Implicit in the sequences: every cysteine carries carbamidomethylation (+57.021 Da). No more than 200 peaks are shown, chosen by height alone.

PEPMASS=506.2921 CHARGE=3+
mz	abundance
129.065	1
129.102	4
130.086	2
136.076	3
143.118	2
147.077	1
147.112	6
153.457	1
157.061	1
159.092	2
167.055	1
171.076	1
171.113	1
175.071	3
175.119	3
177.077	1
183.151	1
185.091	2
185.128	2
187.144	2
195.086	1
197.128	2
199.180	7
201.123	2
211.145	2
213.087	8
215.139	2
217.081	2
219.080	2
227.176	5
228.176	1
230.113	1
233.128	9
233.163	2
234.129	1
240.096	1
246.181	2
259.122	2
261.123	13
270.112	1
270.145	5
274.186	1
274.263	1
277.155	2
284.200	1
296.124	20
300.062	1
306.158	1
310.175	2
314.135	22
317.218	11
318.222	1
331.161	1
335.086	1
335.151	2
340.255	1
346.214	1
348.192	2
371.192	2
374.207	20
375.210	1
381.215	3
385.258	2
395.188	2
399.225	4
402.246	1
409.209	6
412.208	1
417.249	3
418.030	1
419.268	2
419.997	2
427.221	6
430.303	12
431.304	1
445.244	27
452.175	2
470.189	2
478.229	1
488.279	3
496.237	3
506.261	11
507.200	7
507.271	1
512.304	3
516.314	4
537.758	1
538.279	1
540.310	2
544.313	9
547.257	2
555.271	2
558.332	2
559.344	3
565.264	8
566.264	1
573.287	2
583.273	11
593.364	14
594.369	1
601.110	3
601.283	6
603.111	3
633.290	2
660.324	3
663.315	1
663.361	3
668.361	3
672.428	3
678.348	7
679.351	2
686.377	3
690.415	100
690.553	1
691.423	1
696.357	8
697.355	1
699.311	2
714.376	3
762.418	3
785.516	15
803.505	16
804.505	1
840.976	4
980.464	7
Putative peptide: SSLPDTILPYLAVK [very high]
Modified residues: none; Mass error: -0.2 ppm; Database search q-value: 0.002; Order not fixed by the main ion series: L3-T6
Identified fragments: 690.415 y6, 445.244 int PYLA, 314.135 int PDT, 296.124 int PDT-H2O, 374.207 int LPY, 803.505 y7, 593.364 y5, 430.303 y4, 317.218 y3, 583.273 b6-H2O, 544.313 int PYLAV, 696.357 b7-H2O, 601.283 b6, 147.112 y1, 427.221 int LPDT, 270.145 b3-H2O, 129.102 y1-H2O, 136.076 immonium Y, 714.376 b7, 175.071 b2, 348.192 int YLA, 246.181 y2, 573.287 a6, 130.086 y1-NH3, 147.077 a2, 804.505 y7 iso1, 691.423 y6 iso1, 594.369 y5 iso1, 157.061 b2-H2O, 431.304 y4 iso1, 375.210 int LPY iso1, 318.222 y3 iso1, 697.355 b7-H2O iso1

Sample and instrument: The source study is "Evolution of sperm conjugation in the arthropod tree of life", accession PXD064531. Recorded for this sample: organism: Cuerna striata; material: spermatostyles (pooled from several males); extract: SDS-PAGE gel slice, in-gel tryptic digest; fraction: gel slice 2. Proteolytic enzyme: trypsin. Instrument | Orbitrap Fusion Lumos.